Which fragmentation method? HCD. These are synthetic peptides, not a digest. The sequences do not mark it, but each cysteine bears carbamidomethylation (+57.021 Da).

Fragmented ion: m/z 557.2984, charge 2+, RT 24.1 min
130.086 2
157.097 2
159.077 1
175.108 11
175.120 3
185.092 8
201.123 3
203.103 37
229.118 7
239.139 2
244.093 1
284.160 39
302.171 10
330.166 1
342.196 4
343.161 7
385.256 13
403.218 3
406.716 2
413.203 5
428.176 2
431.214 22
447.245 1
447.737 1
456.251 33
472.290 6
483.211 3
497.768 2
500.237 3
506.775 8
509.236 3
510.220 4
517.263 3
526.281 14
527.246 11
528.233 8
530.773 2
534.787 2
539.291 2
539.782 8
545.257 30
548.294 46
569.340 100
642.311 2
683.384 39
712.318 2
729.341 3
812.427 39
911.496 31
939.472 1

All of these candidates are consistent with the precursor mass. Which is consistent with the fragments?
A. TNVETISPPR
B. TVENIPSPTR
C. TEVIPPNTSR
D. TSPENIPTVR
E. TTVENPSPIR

Answer: E (TTVENPSPIR). How many b and y ions does each candidate match? 6 for A, 5 for B, 4 for C, 5 for D and 18 for E.

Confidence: near certain
Identified fragments:
- 175.108: a2
- 175.120: y1
- 185.092: b2-H2O
- 201.123: internal-TV
- 203.103: b2
- 229.118: internal-VE
- 244.093: internal-EN
- 284.160: b3-H2O
- 302.171: b3
- 330.166: internal-TVE
- 342.196: y6 2+
- 343.161: internal-VEN
- 385.256: y3
- 403.218: a4
- 406.716: y7 2+
- 413.203: b4-H2O
- 428.176: internal-ENPS
- 431.214: b4
- 447.245: y8-H2O 2+
- 447.737: y8-NH3 2+
- 456.251: y8 2+
- 472.290: y4
- 497.768: y9-H2O 2+
- 506.775: y9 2+
- 517.263: a5
- 527.246: b5-H2O
- 528.233: b5-NH3
- 545.257: b5
- 548.294: precursor-H2O 2+
- 569.340: y5
- 642.311: b6
- 683.384: y6
- 712.318: b7-NH3
- 729.341: b7
- 812.427: y7
- 911.496: y8
- 939.472: b9